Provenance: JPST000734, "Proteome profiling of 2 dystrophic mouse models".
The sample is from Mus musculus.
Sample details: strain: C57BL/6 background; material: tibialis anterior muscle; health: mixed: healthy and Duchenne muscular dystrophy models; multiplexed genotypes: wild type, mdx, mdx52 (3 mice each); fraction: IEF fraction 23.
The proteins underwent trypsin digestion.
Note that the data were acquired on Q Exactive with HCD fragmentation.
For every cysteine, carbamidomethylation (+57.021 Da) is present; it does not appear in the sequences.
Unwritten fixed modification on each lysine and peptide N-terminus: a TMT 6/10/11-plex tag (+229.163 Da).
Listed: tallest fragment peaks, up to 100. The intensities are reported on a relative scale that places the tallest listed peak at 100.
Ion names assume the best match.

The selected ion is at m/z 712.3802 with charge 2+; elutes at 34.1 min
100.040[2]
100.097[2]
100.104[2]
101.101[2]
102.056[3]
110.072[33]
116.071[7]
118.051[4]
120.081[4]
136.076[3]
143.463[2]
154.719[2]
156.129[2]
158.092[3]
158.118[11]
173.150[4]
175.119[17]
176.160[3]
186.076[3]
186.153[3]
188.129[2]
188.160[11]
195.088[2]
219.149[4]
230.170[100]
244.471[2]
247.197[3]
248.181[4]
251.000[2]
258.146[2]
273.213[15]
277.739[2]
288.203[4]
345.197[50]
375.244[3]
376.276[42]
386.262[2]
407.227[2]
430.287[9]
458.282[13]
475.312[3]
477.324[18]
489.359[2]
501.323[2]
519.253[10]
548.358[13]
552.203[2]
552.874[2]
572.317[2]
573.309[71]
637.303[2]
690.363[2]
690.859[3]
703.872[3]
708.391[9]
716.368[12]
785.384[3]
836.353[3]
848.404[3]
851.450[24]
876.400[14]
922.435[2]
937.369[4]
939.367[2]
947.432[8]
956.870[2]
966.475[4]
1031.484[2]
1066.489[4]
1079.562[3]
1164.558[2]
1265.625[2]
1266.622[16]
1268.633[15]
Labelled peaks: y1 (376.276); y2 (477.324); y3 (548.358); y4 (708.391); y5 (851.450); y6 (966.475); y7 (1079.562); b1 (345.197); b2 (458.282); b3 (573.309); b4 (716.368); b5 (876.400); b6 (947.432); a2 (430.287); a5 (848.404); precursor-NH3^2 (703.872); intact tag (230.170)
Call: DLDE[+14.0157]CATK
Certainty: 0.90
Monoisotopic mass: 1422.7430 Da
Share of listed intensity explained: 61%
Taxon: Mus musculus
Observed mass: 1422.746 Da
Residues the ladder does not order: none